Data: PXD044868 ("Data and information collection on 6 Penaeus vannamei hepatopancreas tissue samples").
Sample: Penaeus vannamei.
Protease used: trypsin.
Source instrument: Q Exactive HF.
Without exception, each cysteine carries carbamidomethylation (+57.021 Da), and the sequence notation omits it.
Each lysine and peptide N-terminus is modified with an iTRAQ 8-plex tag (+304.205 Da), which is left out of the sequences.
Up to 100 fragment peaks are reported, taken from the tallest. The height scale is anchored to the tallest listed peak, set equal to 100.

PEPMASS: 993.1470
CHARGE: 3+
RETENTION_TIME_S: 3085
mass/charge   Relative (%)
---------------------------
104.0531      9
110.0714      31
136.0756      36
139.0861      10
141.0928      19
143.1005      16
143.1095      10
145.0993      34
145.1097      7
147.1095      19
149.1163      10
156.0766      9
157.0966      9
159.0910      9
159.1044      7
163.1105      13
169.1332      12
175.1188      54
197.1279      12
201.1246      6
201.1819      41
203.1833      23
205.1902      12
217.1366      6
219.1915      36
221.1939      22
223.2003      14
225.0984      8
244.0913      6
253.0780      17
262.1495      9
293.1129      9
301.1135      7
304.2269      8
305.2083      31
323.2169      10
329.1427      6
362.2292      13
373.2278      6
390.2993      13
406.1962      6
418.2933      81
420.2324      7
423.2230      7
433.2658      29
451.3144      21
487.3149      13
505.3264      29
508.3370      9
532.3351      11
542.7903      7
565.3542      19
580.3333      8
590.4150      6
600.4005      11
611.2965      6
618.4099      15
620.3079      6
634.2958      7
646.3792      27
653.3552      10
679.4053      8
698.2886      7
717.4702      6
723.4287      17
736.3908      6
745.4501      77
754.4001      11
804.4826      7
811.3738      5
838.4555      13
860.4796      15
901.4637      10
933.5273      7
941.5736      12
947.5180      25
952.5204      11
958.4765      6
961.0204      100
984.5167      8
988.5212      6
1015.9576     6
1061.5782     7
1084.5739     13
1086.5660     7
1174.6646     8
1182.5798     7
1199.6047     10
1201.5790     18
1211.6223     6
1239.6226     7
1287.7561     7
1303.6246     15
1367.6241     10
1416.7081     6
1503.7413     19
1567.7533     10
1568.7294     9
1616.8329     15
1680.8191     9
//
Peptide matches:
1. GAGYTFGQDISETFN[+0.9840]HSN[+0.9840]GLTLVSR | 98%
Mods: deamidation on N15 and deamidation on N18 | Molecular formula: C123[13C]7H197N34[15N]O45 | Monoisotopic mass: 2976.4408 Da | Precursor error: -7.3 ppm | Share of listed intensity explained: 27% | Cleavages seen: 15 of 24 | Taxon: Penaeus vannamei | Precursor neutral mass: 2976.419 Da | Order not fixed by the main ion series: G3-Y4, I10-F14, G19-V23
Peak assignments:
mz,ion
110.0714,immonium H
136.0756,immonium Y
175.1188,y1
262.1495,y2
301.1135,int GQD
362.2292,b1
373.2278,y7^2
433.2658,b2
542.7903,y10^2
653.3552,b4
736.3908,b5-H2O
745.4501,y7
754.4001,b5
860.4796,y8
901.4637,b6
947.5180,y9
958.4765,b7
1015.9576,b16^2
1084.5739,y10
1086.5660,b8
1182.5798,y11-NH3
1199.6047,y11
1201.5790,b9